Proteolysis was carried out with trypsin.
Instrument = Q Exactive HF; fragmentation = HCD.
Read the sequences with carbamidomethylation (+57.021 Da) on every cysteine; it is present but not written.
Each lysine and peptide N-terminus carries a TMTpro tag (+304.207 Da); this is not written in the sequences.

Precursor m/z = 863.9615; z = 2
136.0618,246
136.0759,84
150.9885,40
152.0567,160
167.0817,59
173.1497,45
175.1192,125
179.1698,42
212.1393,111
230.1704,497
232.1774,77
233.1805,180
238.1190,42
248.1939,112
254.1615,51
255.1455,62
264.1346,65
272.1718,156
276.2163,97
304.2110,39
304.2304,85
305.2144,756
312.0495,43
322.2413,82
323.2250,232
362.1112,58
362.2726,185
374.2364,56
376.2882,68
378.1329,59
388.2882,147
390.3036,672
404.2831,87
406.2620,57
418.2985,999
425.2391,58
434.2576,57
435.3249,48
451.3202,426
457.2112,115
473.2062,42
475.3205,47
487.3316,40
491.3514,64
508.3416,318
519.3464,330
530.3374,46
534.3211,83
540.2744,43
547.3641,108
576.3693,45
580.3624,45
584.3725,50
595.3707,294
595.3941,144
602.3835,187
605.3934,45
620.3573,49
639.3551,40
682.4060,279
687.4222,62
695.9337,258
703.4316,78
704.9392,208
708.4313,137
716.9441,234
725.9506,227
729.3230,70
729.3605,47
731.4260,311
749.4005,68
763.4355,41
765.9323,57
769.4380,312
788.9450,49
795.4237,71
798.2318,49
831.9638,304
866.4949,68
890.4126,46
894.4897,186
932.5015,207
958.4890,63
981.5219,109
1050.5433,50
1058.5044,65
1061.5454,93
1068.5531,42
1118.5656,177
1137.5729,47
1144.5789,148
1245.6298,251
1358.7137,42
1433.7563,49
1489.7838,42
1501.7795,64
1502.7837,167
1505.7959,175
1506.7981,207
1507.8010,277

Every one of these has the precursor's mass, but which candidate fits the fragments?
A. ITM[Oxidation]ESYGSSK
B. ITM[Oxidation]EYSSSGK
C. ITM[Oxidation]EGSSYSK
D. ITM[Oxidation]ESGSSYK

Selected: B, ITM[Oxidation]EYSSSGK. Tally of matched b and y ions: 7 for A, 11 for B, 6 for C and 6 for D.

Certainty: almost certain
Peak annotations:
  136.0759 imm(Y)
  305.2144 cleaved tag
  378.1329 internal TM[Oxidation]E
  390.3036 a1
  418.2985 b1
  451.3202 y1
  491.3514 a2
  508.3416 y2
  519.3464 b2
  595.3707 y3
  602.3835 b3-CH4SO
  682.4060 y4
  731.4260 b4-CH4SO
  769.4380 y5
  795.4237 b4
  831.9638 parent-CH4SO²⁺
  894.4897 b5-CH4SO
  932.5015 y6
  958.4890 b5
  981.5219 b6-CH4SO
  1061.5454 y7
  1068.5531 b7-CH4SO
  1144.5789 y8-CH4SO
  1245.6298 y9-CH4SO